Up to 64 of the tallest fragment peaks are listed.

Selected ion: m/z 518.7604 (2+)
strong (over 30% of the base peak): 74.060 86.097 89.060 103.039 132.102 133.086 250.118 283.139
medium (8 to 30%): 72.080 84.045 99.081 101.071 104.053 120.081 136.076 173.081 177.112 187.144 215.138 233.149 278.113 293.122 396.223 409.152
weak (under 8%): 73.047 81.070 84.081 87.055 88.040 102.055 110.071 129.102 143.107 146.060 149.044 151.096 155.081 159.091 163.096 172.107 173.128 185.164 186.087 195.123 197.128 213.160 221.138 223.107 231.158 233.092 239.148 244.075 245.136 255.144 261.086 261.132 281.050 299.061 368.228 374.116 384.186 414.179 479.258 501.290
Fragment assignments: 74.060 Imm-T | 84.045 Imm-Q-NH3 | 86.097 Imm-L/I | 87.055 a1 | 101.071 Imm-Q | 104.053 Imm-M | 132.102 y1 | 136.076 Imm-Y | 215.138 y2-H2O | 233.149 y2 | 250.118 a2 | 261.086 b2-NH3 | 278.113 b2 | 283.139 internal-PGQ | 396.223 internal-PGQL | 409.152 b3 | 414.179 internal-MPGQ
Proposed peptide: NYMPGQLTI - 0.90
PTMs: none
Chemical formula: C46H73N11O14S
Precursor error: +0.3 ppm
Explained intensity: 50%
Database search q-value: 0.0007
Protein match: Metastasis-associated in colon cancer protein 1 (MACC1, Q6ZN28)
Location: 394-402
Organism: Homo sapiens
Measured neutral mass: 1035.506 Da

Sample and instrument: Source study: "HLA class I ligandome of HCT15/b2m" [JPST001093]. Material from Homo sapiens was analysed. Protease treatment was omitted before the peptides were measured. The mass spectrometer was Q Exactive.